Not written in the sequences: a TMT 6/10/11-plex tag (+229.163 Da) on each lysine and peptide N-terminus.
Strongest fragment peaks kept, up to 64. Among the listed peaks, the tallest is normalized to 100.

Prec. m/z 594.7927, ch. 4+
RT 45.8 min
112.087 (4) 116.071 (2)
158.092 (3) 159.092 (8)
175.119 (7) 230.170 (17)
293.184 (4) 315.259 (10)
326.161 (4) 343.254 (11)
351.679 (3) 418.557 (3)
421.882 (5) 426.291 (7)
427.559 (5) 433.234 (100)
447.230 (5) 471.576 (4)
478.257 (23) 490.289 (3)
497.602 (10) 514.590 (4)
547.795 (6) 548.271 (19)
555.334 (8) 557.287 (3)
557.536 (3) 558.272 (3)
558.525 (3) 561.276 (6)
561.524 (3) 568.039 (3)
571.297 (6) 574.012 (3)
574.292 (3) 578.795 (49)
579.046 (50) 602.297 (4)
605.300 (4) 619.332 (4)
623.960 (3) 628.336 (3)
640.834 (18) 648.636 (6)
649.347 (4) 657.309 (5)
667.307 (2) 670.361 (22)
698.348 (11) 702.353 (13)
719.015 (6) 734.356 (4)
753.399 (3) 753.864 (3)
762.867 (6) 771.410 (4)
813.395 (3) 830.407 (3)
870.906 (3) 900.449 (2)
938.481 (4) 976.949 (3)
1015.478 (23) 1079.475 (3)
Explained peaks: 112.087 [Imm-R-NH3] | 158.092 [y1-NH3] | 159.092 [Imm-W] | 175.119 [y1] | 230.170 [intact tag] | 315.259 [a1] | 343.254 [b1] | 351.679 [y7++] | 426.291 [b2-CH4SO] | 433.234 [y11+++] | 447.230 [y4] | 471.576 [y12+++] | 478.257 [y9++] | 490.289 [b2] | 514.590 [y13+++] | 547.795 [y10-NH3++] | 555.334 [b3-CH4SO] | 578.795 [precursor-CH4SO++++] | 579.046 [precursor-CH4SO++++ isotope] | 605.300 [y6] | 619.332 [b3] | 640.834 [y11-NH3++] | 649.347 [y11++] | 670.361 [b4-CH4SO] | 698.348 [y12-NH3++] | 702.353 [y7] | 734.356 [b4] | 762.867 [y13-NH3++] | 771.410 [b5-CH4SO] | 813.395 [y14-NH3++] | 870.906 [y15-NH3++] | 900.449 [b6-CH4SO] | 938.481 [y9-NH3] | 1015.478 [b7-CH4SO] | 1079.475 [b7]
Candidate peptides:
1. LM(ox)EDTEDWRPRPGTGQSR, 0.99
Mods: oxidation on M2 | Molecular formula: C96[13C]4H159N30[15N]O34S | Calculated mass: 2375.1491 Da | Error: -3.1 ppm | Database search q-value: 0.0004 | Protein: PDZ and LIM domain protein 7 (PDLIM7, A0A5F5PGQ0) | Protein positions: 166-183 | Organism: Equus caballus

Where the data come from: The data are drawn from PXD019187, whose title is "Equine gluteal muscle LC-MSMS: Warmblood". In terms of species, the sample is from Equus caballus. Sample details: strain: Warmblood; material: gluteus medius muscle; mixed groups: myofibrillar myopathy and control horses in one TMT10 set; extract: RIPA buffer protein extract, tryptic peptides. Proteins were cut into peptides with trypsin. The instrument was Q Exactive HF.